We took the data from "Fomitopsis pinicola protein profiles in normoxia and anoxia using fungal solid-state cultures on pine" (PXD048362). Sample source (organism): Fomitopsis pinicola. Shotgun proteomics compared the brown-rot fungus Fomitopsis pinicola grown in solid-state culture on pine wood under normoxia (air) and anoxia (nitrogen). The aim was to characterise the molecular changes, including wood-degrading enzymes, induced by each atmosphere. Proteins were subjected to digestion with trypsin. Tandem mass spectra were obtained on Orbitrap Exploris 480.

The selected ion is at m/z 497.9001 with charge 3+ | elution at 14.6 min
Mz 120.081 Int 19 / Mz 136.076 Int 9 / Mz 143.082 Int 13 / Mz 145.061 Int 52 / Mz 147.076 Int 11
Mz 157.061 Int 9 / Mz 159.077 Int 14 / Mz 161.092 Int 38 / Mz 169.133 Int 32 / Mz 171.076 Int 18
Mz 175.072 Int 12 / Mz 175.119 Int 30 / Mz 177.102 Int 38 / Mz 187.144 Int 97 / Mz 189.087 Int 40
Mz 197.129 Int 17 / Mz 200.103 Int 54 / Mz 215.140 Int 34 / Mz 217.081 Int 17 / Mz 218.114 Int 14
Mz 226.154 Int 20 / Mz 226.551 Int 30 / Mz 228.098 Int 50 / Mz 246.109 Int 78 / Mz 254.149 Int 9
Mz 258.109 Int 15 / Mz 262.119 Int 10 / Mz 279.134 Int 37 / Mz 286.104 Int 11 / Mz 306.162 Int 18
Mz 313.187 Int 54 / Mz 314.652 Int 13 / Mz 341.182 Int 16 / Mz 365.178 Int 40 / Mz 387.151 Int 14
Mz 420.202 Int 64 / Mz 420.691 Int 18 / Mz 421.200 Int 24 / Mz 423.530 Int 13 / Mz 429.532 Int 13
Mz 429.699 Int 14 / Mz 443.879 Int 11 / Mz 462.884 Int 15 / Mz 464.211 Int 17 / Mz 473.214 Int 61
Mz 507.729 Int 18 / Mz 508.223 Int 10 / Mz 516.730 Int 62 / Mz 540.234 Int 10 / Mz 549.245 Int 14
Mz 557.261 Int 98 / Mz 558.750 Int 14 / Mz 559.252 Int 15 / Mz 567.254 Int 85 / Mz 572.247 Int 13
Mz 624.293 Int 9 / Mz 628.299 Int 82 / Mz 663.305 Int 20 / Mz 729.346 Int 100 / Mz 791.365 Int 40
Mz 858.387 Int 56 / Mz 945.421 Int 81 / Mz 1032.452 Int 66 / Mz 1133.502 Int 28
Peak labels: b2 145.061, internal SS-CO 147.076, internal SS-H2O 157.061, internal GT 159.077, internal TS-CO 161.092, internal TS-H2O 171.076, internal SS 175.072, y1 175.119, internal TL-CO 187.144, internal TS 189.087, internal TL-H2O 197.129, internal TL 215.140, internal SE 217.081, a3 218.114, b3-H2O 228.098, b3 246.109, y4 2+ 279.134, y2 306.162, y5 2+ 314.652, b4-H2O 341.182, y6 2+ 365.178, y3 420.202, y7-H2O 2+ 420.691, y7 2+ 429.699, y8-H2O 2+ 464.211, y8 2+ 473.214, y9-H2O 2+ 507.729, y9 2+ 516.730, y4-NH3 540.234, y4 557.261, y10 2+ 567.254, y5 628.299, y6 729.346, y7 858.387, y8 945.421, y9 1032.452, y10 1133.502
Proposed sequence: SGTLTSSETAHNMR - 99%
Modifications: none; Elemental formula: C58H98N20O24S; Theoretical neutral mass: 1490.6784 Da; Precursor error: +0.1 ppm; Share of listed intensity explained: 74%; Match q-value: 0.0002; From protein: Elongation factor 2 (FOMPIDRAFT_1023239, S8E972); Protein positions: 466-479